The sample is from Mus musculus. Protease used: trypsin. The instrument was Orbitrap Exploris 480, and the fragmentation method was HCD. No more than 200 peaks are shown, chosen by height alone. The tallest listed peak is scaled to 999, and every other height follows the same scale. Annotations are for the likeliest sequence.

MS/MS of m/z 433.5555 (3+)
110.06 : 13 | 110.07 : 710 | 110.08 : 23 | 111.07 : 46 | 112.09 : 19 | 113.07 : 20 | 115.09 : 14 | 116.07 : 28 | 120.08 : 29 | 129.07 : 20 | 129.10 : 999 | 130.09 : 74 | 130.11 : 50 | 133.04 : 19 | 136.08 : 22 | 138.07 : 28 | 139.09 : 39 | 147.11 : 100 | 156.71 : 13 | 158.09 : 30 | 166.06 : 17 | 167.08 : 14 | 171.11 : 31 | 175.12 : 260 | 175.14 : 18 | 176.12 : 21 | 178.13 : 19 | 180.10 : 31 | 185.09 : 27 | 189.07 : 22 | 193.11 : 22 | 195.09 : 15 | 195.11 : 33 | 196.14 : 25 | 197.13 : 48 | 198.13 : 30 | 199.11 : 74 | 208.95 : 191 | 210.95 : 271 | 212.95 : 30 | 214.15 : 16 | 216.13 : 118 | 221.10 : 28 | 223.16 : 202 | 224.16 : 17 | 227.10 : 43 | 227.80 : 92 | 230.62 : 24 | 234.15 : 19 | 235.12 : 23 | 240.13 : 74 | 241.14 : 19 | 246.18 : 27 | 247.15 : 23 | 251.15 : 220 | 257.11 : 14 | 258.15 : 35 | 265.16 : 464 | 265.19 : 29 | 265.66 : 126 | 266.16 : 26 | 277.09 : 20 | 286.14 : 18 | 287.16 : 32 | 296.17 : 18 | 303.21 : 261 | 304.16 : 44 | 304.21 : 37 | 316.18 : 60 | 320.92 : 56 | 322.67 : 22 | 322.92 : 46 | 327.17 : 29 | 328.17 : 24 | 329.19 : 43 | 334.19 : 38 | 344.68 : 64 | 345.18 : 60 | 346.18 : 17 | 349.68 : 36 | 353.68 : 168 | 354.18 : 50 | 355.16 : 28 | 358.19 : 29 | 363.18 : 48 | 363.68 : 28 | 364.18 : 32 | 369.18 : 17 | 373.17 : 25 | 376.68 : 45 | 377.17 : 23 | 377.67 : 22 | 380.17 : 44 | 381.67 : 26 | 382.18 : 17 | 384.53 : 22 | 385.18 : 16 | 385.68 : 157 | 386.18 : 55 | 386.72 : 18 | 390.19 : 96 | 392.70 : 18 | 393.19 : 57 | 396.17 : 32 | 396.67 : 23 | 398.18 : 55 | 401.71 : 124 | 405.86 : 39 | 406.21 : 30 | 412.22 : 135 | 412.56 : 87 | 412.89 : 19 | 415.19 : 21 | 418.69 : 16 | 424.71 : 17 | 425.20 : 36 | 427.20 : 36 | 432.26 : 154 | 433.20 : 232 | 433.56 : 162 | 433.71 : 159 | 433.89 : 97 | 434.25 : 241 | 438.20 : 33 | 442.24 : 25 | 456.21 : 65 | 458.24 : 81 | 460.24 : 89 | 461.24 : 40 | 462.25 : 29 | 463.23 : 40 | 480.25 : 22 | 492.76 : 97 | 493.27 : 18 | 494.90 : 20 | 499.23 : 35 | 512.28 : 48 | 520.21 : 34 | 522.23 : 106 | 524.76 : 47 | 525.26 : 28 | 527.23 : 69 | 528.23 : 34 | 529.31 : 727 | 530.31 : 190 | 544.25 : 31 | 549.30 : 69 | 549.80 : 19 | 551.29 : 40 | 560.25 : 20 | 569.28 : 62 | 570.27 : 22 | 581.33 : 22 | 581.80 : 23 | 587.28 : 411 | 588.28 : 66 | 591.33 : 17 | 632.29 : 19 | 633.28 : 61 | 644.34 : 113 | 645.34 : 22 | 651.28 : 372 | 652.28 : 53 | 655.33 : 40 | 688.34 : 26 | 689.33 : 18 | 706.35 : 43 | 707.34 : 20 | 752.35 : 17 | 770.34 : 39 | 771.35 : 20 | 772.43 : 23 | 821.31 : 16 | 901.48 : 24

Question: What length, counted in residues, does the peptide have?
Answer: The peptide has 10 residues.

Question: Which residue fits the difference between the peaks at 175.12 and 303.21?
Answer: Peak-to-peak difference 128.09; matches lysine (K), residue mass 128.09.

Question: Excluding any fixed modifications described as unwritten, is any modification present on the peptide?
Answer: Yes, it is modified: oxidation on M3.

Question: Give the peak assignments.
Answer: {"110.07": "Imm-H", "111.07": "Imm-H iso1", "112.09": "Imm-R-17", "158.09": "y(1)-17", "175.12": "y(1)", "176.12": "y(1) iso1", "223.16": "a(2)", "224.16": "a(2) iso1", "251.15": "b(2)", "265.16": "y(4)(2+)", "265.66": "y(4)(2+) iso1", "266.16": "y(4)(2+) iso2", "303.21": "y(2)", "304.21": "y(2) iso1", "322.67": "y(5)(2+)", "328.17": "b(5)(2+)", "334.19": "b(3)-64", "355.16": "internal-EKD-18", "373.17": "internal-EKD", "376.68": "b(6)-18(2+)", "380.17": "b(3)-18", "385.68": "b(6)(2+)", "386.18": "b(6)(2+) iso1", "386.72": "y(6)(2+)", "398.18": "b(3)", "412.22": "parent-64(3+)", "412.56": "parent-64(3+) iso1", "412.89": "parent-64(3+) iso2", "425.20": "b(7)-18(2+)", "433.56": "parent(3+)", "433.89": "parent(3+) iso1", "442.24": "y(7)-18(2+)", "463.23": "b(4)-64", "492.76": "y(8)-64(2+)", "499.23": "a(4)", "512.28": "y(4)-17", "520.21": "internal-M[Oxidation]EKD", "524.76": "y(8)(2+)", "525.26": "y(8)(2+) iso1", "527.23": "b(4)", "528.23": "b(4) iso1", "529.31": "y(4)", "530.31": "y(4) iso1", "591.33": "b(5)-64", "644.34": "y(5)", "645.34": "y(5) iso1", "655.33": "b(5)", "706.35": "b(6)-64", "752.35": "b(6)-18", "770.34": "b(6)", "771.35": "b(6) iso1", "772.43": "y(6)", "901.48": "y(7)"}

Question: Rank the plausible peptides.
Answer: {"HLM[Oxidation]EKDPEKR": "99%"}

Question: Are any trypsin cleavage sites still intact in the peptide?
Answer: Missed cleavages: 2; C-terminal to K5 and K9.

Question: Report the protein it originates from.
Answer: Calcium/calmodulin-dependent protein kinase type 1 (Camk1, Q91YS8), residues 255 to 264.

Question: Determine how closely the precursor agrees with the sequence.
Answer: Calc. m/z 433.5556, error -0.2 ppm.

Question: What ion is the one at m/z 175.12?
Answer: The signal at m/z 175.12 corresponds to y(1), namely the last residue (R), charge 1+.